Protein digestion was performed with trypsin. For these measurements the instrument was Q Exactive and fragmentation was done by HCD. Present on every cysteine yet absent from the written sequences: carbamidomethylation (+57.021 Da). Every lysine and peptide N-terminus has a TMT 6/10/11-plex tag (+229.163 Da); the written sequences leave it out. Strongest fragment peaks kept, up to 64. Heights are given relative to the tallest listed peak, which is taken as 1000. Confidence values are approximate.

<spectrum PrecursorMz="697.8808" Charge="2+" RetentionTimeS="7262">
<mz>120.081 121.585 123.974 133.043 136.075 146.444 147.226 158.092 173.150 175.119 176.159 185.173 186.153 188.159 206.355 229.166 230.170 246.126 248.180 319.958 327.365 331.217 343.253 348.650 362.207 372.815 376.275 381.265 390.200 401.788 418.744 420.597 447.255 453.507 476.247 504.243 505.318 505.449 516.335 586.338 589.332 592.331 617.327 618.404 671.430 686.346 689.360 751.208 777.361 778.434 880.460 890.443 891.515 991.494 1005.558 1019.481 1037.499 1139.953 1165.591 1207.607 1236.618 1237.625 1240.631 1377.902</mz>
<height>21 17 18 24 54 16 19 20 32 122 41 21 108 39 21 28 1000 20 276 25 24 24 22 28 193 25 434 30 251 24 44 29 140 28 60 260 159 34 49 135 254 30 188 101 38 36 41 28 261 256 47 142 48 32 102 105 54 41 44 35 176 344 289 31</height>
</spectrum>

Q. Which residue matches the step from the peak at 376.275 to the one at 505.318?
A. The residue matching the gap of 129.043 is glutamate (E), residue mass 129.043.

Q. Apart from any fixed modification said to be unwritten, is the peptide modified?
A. Nope.

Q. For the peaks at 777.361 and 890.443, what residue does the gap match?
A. The step is 113.082; leucine or isoleucine (L/I) has residue mass 113.084 and matches it.

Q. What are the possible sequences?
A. CNICIEK
P(correct): 0.99

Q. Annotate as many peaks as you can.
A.
  133.043 immonium C(cam)
  230.170 whole tag
  362.207 a1
  376.275 y1
  390.200 b1
  476.247 a2
  504.243 b2
  505.318 y2
  589.332 a3
  617.327 b3
  618.404 y3
  689.360 precursor-NH3^2+
  777.361 b4
  778.434 y4
  890.443 b5
  891.515 y5
  991.494 a6
  1005.558 y6
  1019.481 b6

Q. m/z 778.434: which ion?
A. Assignment for m/z 778.434: y4, i.e. the last 4 residues (CIEK), charge 1+.

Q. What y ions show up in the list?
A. y1, y2, y3, y4, y5 and y6.

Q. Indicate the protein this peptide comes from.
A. E3 ubiquitin-protein ligase ARIH2 (ARIH2, O95376), residues 300 to 306.

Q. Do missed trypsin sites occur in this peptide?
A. No missed sites.